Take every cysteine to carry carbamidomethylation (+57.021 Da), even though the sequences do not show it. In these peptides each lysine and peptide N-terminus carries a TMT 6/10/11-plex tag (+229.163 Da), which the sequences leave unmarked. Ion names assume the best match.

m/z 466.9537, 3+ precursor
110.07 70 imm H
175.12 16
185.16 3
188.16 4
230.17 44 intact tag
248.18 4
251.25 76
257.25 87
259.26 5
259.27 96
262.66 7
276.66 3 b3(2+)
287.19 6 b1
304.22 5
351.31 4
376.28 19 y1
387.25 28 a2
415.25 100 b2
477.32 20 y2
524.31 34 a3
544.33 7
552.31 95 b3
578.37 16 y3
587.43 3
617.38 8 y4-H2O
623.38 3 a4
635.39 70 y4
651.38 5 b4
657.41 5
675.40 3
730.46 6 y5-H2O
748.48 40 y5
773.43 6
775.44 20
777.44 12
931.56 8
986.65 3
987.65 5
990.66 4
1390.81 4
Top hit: GQHVIGTTK (high, 99%)
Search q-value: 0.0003
Taxon: Mytilus galloprovincialis
Residues the ladder does not order: none

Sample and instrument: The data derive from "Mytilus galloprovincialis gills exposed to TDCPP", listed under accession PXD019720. The sample material stems from Mytilus galloprovincialis. Conditions of this sample: run type: fraction series; material: gills; mixed conditions: control, solvent control (acetone) and TDCPP 10 µg/L at 7 and 28 days; extract: high pH reversed-phase peptide fraction; fraction: fraction 6. Enzyme: trypsin. The spectra were recorded on LTQ Orbitrap Elite.